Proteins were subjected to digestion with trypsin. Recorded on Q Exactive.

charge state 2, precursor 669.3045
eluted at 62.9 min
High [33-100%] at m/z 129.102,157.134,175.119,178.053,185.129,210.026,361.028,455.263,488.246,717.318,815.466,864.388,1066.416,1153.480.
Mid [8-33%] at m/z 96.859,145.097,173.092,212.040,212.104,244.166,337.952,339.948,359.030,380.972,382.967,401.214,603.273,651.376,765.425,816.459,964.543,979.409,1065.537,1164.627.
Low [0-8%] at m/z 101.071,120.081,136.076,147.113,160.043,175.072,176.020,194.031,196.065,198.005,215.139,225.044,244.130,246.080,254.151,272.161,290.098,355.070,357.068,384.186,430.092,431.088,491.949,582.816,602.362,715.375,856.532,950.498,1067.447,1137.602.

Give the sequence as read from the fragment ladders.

The precursor at m/z 669.3045 with charge 2+ has a neutral mass of 1336.594 Da.

y ladder from the C-terminus, baseline water + proton = 19.018:
y1 175.119: +156.101 = R
y3 401.214: +226.095 = tentatively E + P, order unknown
y4 488.246: +87.032 = S
y5 603.273: +115.027 = D
y6 717.318: +114.045 = N
y7 864.388: +147.070 = F
y8 979.409: +115.021 = D
y10 1153.480: +174.071 = possibly S + S
Difference between MH+ and the last y ion: 184.12 = tentatively A + L/I, order unknown

b series, reading in from the N-terminus, initial value a proton (1.007):
b2 185.129: +184.122 = tentatively A + L/I, order unknown
b3 272.161: +87.032 = S

From b 272.161, y 979.409 and the neutral mass: 87.04 = S

Partial sequence: [gap 184.122]SSDFNDS[gap 226.095]R.

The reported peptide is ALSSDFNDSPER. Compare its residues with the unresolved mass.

AL weighs 184.121, for the gap of 184.122.
PE weighs 226.095, for the gap of 226.095.
Its calculated mass is 1336.590 Da, and the precursor gives 1336.594.

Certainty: 0.99
Interpreted peaks: [(157.134, "a2"), (1153.480, "y10"), (185.129, "b2"), (488.246, "y4"), (864.388, "y7"), (175.119, "y1"), (717.318, "y6"), (979.409, "y8"), (603.273, "y5"), (401.214, "y3"), (244.166, "a3"), (254.151, "b3-H2O"), (272.161, "b3"), (120.081, "imm. F"), (384.186, "y3-NH3"), (290.098, "internal SSD")]